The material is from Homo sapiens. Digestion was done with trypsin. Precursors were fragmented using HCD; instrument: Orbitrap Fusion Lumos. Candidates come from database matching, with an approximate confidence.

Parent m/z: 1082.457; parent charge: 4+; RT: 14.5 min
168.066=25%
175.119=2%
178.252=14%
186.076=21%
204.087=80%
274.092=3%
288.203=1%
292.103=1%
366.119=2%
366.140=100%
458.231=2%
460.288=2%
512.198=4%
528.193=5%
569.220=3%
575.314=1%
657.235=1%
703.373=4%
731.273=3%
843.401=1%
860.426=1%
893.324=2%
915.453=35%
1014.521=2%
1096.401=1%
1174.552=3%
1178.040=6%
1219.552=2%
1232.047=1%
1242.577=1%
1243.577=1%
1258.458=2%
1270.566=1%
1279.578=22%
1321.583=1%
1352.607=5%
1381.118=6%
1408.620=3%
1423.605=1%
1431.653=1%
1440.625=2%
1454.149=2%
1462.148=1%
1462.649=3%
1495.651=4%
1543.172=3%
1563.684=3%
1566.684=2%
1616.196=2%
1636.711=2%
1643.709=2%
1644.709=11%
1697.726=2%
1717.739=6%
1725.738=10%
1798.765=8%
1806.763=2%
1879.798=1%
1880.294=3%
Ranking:
#1 GLTFQQNASSM[Oxidation]C[Carbamidomethyl]VPDQDTAIR plus an N-glycan near 1972 Da; its composition is open: 90%
Fragment annotation: 175.12 y1 | 288.20 y2 | 460.29 y4 | 575.31 y5 | 703.37 y6 | 915.45 y8 | 458.23 y8++ | 1014.52 y9 | 1174.55 y10 | 1321.58 y11 | 1408.62 y12 | 1495.65 y13 | 1566.68 y14 | 860.43 b8 | 1440.63 b13 | 1431.65 y13-CH4SO | 843.40 b8-NH3 | 1423.61 b13-NH3 | 168.07 oxonium HexNAc-2H2O | 186.08 oxonium HexNAc-H2O | 204.09 oxonium HexNAc | 366.14 oxonium HexHexNAc | 512.20 oxonium HexHexNAcFuc | 528.19 oxonium Hex2HexNAc | 1178.04 Y0++ | 1279.58 Y1++ | 1352.61 Y1+Fuc++ | 1381.12 Y2++ | 1454.15 Y2+Fuc++ | 1462.15 Y3++ | 1543.17 Y4++ | 1462.65 Y3++ isotope